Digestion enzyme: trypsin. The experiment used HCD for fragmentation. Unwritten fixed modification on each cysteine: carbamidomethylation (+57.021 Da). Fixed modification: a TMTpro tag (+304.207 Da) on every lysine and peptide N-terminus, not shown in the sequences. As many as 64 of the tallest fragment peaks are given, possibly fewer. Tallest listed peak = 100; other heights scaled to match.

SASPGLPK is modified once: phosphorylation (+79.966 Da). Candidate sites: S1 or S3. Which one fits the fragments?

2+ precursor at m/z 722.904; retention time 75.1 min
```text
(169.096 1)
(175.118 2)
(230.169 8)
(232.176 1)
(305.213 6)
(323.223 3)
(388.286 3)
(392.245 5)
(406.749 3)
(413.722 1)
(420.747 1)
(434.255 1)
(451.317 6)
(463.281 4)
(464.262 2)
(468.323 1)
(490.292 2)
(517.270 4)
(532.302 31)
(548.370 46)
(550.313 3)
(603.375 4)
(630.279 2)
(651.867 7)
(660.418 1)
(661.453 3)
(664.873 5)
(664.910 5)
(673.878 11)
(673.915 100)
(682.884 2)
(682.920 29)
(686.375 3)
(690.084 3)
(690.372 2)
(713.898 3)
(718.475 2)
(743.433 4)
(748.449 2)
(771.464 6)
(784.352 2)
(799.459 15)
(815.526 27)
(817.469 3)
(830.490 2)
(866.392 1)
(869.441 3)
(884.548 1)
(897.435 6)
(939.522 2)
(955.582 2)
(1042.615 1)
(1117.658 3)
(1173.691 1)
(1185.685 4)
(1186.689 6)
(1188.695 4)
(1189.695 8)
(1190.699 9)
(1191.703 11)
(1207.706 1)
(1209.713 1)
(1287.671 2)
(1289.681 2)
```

The modified site is S3, giving SAS[Phospho]PGLPK. When tested against b1 at 392.245 and b2 at 463.281, the placement at S3 holds and the placement at S1 does not.

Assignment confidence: 99%
Annotation:
305.213,intact tag
392.245,b1
451.317,y1
463.281,b2
532.302,b3-H3PO4
548.370,y2
630.279,b3
661.453,y3
673.915,parent-H3PO4^2
686.375,b5-H3PO4
713.898,parent-H2O^2
718.475,y4
784.352,b5
799.459,b6-H3PO4
815.526,y5
869.441,a6
884.548,y6-H3PO4
897.435,b6
955.582,y7-H3PO4